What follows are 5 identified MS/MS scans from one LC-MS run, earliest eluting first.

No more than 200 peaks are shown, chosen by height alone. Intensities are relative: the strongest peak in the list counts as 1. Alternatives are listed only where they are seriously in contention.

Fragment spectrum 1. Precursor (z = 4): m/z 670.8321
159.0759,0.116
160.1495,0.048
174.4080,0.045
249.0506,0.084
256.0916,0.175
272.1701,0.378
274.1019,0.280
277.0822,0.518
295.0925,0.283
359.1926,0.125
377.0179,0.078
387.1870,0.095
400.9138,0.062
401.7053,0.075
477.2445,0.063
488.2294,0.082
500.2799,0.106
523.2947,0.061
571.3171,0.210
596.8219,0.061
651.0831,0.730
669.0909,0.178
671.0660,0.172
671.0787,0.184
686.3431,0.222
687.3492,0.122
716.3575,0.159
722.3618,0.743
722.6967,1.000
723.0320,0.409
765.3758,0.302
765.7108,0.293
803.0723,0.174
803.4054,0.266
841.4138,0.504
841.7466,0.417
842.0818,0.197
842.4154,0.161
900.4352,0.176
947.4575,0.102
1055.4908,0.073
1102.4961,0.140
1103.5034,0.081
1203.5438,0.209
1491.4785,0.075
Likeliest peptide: ASDLEPTRPAPVDKTSDDVDAVEPR
Certainty: 90%
Fragment assignments: 272.1701 -> y2; 500.2799 -> y4; 571.3171 -> y5; 686.3431 -> y6; 900.4352 -> y8; 1102.4961 -> y10; 1203.5438 -> y11; 722.3618 -> y20+++; 765.3758 -> y21+++; 803.0723 -> y22+++; 841.4138 -> y23+++; 159.0759 -> b2; 274.1019 -> b3; 387.1870 -> b4; 1055.4908 -> b20++; 256.0916 -> b3-H2O; 359.1926 -> a4; 523.2947 -> internal PTRPA; 687.3492 -> y6 13C; 722.6967 -> y20+++ 13C; 723.0320 -> y20+++ 13C2; 765.7108 -> y21+++ 13C; 803.4054 -> y22+++ 13C; 841.7466 -> y23+++ 13C; 842.0818 -> y23+++ 13C2; 842.4154 -> y23+++ 13C3; 1103.5034 -> y10 13C

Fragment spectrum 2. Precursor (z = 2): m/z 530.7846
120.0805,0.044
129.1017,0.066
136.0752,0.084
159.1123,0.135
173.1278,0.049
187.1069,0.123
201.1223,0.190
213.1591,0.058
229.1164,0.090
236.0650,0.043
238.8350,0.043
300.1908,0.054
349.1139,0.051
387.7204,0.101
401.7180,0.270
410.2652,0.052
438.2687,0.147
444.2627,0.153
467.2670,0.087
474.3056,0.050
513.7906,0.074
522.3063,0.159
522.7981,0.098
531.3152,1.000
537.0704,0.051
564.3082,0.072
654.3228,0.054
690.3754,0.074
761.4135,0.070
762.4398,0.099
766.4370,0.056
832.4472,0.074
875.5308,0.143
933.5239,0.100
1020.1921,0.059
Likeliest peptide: DLAASEVLSR
Certainty: 90%
Fragment assignments: 474.3056 -> y4; 690.3754 -> y6; 761.4135 -> y7; 832.4472 -> y8; 229.1164 -> b2; 201.1223 -> a2

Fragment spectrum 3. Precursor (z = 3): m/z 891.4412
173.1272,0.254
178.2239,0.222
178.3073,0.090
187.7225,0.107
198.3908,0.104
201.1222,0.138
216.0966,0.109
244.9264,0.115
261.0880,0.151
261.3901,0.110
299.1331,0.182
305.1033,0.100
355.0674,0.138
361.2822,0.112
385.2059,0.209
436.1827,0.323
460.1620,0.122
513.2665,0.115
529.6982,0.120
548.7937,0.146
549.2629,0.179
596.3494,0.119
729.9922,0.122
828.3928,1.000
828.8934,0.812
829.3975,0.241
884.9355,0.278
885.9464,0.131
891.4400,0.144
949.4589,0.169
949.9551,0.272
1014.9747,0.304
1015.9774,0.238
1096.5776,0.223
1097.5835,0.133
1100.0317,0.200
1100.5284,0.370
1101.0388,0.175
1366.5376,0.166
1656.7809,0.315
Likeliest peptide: SLTTAGLMELPNSC(+57.02)TPTHLVIC(+57.02)EK
Certainty: 90%
Fragment assignments: 436.1827 -> y3; 549.2629 -> y4; 1096.5776 -> y9; 548.7937 -> y9++; 828.3928 -> y14++; 884.9355 -> y15++; 949.4589 -> y16++; 1014.9747 -> y17++; 1100.0317 -> y19++; 201.1222 -> b2; 385.2059 -> b4-H2O; 513.2665 -> b6-H2O; 173.1272 -> a2; 891.4400 -> precursor+++; 261.0880 -> internal ME; 299.1331 -> internal PNS; 828.8934 -> y14++ 13C; 829.3975 -> y14++ 13C2; 949.9551 -> y16++ 13C; 1097.5835 -> y9 13C; 1100.5284 -> y19++ 13C; 1101.0388 -> y19++ 13C2

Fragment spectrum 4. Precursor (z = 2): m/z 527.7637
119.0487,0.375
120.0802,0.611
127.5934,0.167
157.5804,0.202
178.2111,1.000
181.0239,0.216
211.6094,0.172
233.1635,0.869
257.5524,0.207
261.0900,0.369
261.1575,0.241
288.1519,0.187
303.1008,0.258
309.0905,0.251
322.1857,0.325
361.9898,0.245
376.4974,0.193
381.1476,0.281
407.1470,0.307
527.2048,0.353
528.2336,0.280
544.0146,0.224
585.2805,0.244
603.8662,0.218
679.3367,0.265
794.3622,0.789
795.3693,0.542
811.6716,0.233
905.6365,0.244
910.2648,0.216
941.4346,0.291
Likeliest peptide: LFDDLEFR
Certainty: 99%
Fragment assignments: 322.1857 -> y2; 679.3367 -> y5; 794.3622 -> y6; 941.4346 -> y7; 261.1575 -> b2; 233.1635 -> a2; 120.0802 -> Imm-F; 795.3693 -> y6 13C

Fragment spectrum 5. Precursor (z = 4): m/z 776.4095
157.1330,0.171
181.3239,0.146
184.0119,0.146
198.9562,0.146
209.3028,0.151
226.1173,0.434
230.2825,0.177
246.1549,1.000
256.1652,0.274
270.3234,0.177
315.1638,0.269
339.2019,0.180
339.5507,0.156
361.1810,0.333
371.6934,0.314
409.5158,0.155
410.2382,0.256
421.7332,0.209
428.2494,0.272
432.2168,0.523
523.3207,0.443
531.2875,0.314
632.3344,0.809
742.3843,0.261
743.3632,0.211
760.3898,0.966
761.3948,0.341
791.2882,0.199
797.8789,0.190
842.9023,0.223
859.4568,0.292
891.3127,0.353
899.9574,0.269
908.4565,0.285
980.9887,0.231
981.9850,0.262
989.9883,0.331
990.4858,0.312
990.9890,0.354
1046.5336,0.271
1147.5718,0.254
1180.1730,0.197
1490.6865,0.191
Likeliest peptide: ATALALAAAGAELYLTDRDADGLVQTVADAR
Certainty: 90%
Fragment assignments: 246.1549 -> y2; 361.1810 -> y3; 432.2168 -> y4; 531.2875 -> y5; 632.3344 -> y6; 760.3898 -> y7; 859.4568 -> y8; 908.4565 -> y17++; 989.9883 -> y18++; 1046.5336 -> y19++; 428.2494 -> b5; 742.3843 -> y7-H2O; 743.3632 -> y7-NH3; 371.6934 -> y7-H2O++; 842.9023 -> y16-H2O++; 899.9574 -> y17-NH3++; 980.9887 -> y18-H2O++; 226.1173 -> b3-H2O; 339.2019 -> b4-H2O; 410.2382 -> b5-H2O; 523.3207 -> b6-H2O; 256.1652 -> internal ALA; 761.3948 -> y7 13C; 990.4858 -> y18++ 13C; 990.9890 -> y18++ 13C2

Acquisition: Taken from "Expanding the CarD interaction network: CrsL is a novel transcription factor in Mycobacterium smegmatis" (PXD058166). Sample source (organism): Mycolicibacterium smegmatis. Experimental condition: material: cells; genotype: CarD-FLAG; treatment: anhydrotetracycline induction; dose: 1 ng/mL anhydrotetracycline; time: stationary phase (24 h); medium: Middlebrook 7H9 with 0.2% glycerol and 0.05% Tween 80; extract: anti-FLAG immunoprecipitation eluate. Proteins were digested with trypsin. Note that the data were acquired on Orbitrap Fusion Lumos with HCD fragmentation.